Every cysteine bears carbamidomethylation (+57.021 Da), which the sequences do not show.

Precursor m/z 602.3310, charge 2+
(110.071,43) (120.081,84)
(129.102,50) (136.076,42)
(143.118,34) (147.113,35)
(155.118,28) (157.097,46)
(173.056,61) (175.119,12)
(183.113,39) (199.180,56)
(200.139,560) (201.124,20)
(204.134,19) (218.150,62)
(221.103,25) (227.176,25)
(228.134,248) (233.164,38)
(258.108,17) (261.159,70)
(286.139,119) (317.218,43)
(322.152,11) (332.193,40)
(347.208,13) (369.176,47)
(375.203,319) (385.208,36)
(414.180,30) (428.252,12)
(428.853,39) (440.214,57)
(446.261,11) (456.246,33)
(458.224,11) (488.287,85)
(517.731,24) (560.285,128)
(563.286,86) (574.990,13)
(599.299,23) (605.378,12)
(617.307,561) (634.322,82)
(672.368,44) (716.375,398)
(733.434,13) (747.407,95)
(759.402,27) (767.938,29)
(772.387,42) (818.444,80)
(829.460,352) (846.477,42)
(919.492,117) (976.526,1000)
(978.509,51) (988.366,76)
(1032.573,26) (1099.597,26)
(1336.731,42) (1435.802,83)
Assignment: NIFLVGPMGAGK
Assignment confidence: near certain, 99%
Modifications: none
Chemical formula: C55H90N14O14S
Mass error: -0.6 ppm
Share of listed intensity explained: 68%
Bond coverage: 8 of 11
Neutral mass: 1202.647 Da
What each peak is:
| m/z | ion |
|---|---|
| 120.08 | imm. F |
| 129.10 | y1-H2O |
| 147.11 | y1 |
| 157.10 | int(VG) |
| 200.14 | a2 |
| 204.13 | y2 |
| 228.13 | b2 |
| 233.16 | int(IF-CO) |
| 261.16 | int(IF) |
| 332.19 | y4 |
| 347.21 | a3 |
| 375.20 | b3 |
| 414.18 | int(PMGAG) |
| 488.29 | b4 |
| 560.29 | y6 |
| 617.31 | y7 |
| 716.38 | y8 |
| 829.46 | y9 |
| 976.53 | y10 |

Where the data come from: Proteolytic enzyme: trypsin. Acquisition instrument: Orbitrap Fusion Lumos. Fragment m/z values are singly charged equivalents where a charge could be assigned, and as recorded otherwise.